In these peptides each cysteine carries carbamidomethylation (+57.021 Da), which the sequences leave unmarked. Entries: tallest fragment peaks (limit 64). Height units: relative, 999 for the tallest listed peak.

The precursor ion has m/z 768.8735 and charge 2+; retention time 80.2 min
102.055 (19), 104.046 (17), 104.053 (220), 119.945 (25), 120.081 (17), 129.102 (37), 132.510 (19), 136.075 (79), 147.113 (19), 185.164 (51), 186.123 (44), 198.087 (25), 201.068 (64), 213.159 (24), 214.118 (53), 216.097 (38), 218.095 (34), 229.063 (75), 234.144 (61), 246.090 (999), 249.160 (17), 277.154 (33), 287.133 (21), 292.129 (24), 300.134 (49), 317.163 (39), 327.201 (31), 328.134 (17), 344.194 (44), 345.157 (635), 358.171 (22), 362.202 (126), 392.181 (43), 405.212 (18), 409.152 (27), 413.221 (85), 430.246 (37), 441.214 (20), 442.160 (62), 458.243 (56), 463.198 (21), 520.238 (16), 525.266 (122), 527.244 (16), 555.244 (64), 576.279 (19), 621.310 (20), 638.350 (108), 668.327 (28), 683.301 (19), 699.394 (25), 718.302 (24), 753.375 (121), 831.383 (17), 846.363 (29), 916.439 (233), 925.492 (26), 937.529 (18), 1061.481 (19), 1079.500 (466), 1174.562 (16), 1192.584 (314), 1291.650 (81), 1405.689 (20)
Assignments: 147.11 y1, 234.14 y2, 362.20 y3, 525.27 y4, 638.35 y5, 753.38 y6, 916.44 y7, 1079.50 y8, 1192.58 y9, 1291.65 y10, 1405.69 y11, 246.09 b2, 345.16 b3, 458.24 b4, 621.31 b5, 129.10 y1-H2O, 344.19 y3-H2O, 1061.48 y8-H2O, 1174.56 y9-H2O, 229.06 b2-NH3, 328.13 b3-NH3, 441.21 b4-NH3, 218.10 a2, 317.16 a3, 430.25 a4, 185.16 int. VI-CO, 186.12 int. NV-CO, 198.09 int. QS-H2O, 213.16 int. VI, 214.12 int. NV, 216.10 int. QS, 249.16 int. IY-CO, 277.15 int. IY, 292.13 int. YQ, 327.20 int. NVI, 392.18 int. YDL, 405.21 int. LYQ, 442.16 int. YYD, 520.24 int. DLYQ, 555.24 int. IYYD, 104.05 M immonium, 136.08 Y immonium
Hits:
  MNVIYYDLYQSK	99%
Modifications: none
Molecular formula: C71H105N15O21S
Matched intensity: 88%
Cleavages seen: 11 of 11
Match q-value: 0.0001
Protein match: glycerate dehydrogenase (AXG93_3384s1960, A0A176WGK2)
Residues: 244-255
Taxon: Marchantia polymorpha
Precursor neutral mass: 1535.732 Da
Order not shown by the fragments: none

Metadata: Species: Marchantia polymorpha. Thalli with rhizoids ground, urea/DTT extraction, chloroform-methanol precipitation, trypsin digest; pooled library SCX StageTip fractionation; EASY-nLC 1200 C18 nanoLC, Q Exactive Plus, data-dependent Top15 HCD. Recorded for this sample: run type: fraction series; material: thallus with rhizoids; pooled conditions: Tak-1, Tak-2, Mpfer-1, Mpmri-1; extract: strong cation exchange fractionation; fraction: SCX fraction 6. The peptides come from proteins digested with trypsin. Spectra were acquired by HCD fragmentation; the instrument was Q Exactive Plus.